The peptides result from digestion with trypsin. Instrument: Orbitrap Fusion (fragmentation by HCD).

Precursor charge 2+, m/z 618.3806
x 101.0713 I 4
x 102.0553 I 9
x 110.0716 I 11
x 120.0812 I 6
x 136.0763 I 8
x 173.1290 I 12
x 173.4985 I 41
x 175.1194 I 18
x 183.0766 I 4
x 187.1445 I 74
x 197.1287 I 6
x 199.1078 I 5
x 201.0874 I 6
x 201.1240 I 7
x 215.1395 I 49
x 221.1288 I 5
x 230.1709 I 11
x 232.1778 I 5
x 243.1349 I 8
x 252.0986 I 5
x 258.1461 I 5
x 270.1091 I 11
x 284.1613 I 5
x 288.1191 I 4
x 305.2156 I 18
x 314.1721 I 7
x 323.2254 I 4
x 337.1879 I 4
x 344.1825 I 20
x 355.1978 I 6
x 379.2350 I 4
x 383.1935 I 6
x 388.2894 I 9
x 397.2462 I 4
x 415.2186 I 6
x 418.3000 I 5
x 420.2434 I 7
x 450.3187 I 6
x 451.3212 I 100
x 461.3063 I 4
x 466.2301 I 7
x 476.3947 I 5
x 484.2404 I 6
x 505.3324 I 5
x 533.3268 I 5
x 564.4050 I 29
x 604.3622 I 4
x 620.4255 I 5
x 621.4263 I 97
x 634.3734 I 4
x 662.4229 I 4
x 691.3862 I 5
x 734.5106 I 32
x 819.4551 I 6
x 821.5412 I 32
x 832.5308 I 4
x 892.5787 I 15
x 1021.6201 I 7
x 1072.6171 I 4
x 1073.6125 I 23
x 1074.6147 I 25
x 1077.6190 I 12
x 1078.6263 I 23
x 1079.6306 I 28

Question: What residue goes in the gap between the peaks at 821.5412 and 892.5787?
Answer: The two peaks differ by 71.0375; this matches alanine (A), residue mass 71.0371.

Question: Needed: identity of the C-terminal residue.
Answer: Lysine (K).

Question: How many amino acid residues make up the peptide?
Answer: It has 9 residues.

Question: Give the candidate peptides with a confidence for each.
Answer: TLEASLGLK[TMTpro] (confidence 99%)

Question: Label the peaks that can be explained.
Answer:
102.0553	immonium E
173.1290	int(SL-CO)
183.0766	int(EA-H2O)
187.1445	a2
197.1287	b2-H2O
201.0874	int(EA)
201.1240	int(SL)
215.1395	b2
243.1349	int(LE)
258.1461	int(SLG)
270.1091	int(EAS-H2O)
288.1191	int(EAS)
305.2156	intact tag
314.1721	int(LEA)
344.1825	b3
415.2186	b4
451.3212	y1
484.2404	b5-H2O
564.4050	y2
621.4263	y3
734.5106	y4
821.5412	y5
892.5787	y6
1021.6201	y7

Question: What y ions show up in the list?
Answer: y1, y2, y3, y4, y5, y6 and y7.

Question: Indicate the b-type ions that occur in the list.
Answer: b2, b3 and b4.

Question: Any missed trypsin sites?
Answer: No.